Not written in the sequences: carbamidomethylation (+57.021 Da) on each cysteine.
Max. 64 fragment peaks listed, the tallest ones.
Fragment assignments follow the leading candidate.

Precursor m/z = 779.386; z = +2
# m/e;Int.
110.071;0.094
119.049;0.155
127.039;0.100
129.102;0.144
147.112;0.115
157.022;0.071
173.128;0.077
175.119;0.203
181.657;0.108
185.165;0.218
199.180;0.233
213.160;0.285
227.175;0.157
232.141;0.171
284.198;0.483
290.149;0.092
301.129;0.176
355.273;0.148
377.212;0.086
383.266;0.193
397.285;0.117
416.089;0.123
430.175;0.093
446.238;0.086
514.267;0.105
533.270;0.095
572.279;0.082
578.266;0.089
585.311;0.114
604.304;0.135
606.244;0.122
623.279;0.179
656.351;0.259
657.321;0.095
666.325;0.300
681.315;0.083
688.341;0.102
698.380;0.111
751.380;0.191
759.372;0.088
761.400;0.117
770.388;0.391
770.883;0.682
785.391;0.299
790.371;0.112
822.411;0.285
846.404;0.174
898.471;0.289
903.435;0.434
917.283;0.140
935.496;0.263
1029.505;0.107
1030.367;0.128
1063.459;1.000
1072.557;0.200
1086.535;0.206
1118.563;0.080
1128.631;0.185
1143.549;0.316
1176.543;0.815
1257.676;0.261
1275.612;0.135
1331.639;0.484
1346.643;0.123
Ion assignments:
- y1 +K, 147.112
- y5, 446.238
- y6 +S, 533.270
- y7 +A, 604.304
- y8 +F, 751.380
- y9 +A, 822.411
- y10 +L, 935.496
- y11 +H, 1072.557
- b5, 623.279
- y1-H2O, 129.102
- b7-NH3, 790.371
- prec-H2O++, 770.388
- prec-NH3++, 770.883
- int(AFA), 290.149
- immonium H, 110.071
Likeliest peptide: QEDLHLAFASGAGNK, very high, 99%
Monoisotopic mass: 1556.7583 Da | Intensity explained: 23% | Cleavages seen: 8 of 14 | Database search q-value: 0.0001 | From protein: Phosphoribosylformylglycinamidine synthase subunit PurL (purL, P9WHL7) | Order taken from the database: Q1-L4, G11-N14
Looks chimeric with: VLAVICGSAVNQDGR [z=2] - y1 175.119, b2 213.160, y2 232.141, b3 284.198, b4 383.266, y6 688.341, y7 759.372, y8 846.404, y9 903.435, y10 1063.459, y11 1176.543, y12 1275.612, y13 1346.643

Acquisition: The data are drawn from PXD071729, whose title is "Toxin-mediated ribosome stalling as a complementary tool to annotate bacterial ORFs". The sample was sourced from Mycobacterium tuberculosis H37Rv. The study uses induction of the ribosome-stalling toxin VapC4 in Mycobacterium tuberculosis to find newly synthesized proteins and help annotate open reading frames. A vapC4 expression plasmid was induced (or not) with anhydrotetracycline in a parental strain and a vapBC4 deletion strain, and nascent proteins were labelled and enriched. The proteins underwent trypsin digestion. Source instrument: Orbitrap Eclipse.